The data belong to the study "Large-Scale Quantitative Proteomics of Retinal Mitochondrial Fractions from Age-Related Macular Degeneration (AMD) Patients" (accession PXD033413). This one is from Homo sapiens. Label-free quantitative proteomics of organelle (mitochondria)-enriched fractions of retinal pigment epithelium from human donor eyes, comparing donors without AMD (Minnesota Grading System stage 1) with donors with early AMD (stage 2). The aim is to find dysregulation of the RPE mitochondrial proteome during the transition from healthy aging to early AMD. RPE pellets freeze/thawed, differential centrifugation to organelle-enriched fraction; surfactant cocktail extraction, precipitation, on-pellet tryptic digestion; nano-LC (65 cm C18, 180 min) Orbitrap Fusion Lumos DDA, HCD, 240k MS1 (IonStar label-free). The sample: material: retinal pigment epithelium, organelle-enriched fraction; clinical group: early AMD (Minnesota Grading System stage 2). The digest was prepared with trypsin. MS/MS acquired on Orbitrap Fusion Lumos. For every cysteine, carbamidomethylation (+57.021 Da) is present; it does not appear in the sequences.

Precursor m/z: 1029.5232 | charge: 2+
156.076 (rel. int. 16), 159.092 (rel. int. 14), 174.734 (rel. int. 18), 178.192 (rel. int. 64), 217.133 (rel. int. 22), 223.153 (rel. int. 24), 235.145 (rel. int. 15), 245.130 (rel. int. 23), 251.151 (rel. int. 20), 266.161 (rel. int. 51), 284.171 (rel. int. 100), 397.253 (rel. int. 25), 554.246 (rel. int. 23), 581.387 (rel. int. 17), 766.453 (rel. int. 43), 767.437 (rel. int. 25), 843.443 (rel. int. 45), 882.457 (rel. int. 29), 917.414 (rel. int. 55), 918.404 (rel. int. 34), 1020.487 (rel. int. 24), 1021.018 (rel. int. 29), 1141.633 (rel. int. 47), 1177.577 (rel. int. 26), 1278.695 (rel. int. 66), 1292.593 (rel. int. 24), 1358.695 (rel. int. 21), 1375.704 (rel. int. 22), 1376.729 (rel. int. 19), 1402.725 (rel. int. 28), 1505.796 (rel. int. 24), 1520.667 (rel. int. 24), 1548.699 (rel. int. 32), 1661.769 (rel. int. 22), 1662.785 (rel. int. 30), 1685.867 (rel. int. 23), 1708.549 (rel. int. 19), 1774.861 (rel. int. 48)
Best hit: IHRSPLCEYMINFIHK
Certainty: 0.60
Peak assignments:
mz,ion
284.171,y2
266.161,y2-H2O
1774.861,b14
1662.785,b13 isotope
1021.018,precursor-NH3++
1177.577,y9-NH3
397.253,y3
223.153,a2
1661.769,b13
251.151,b2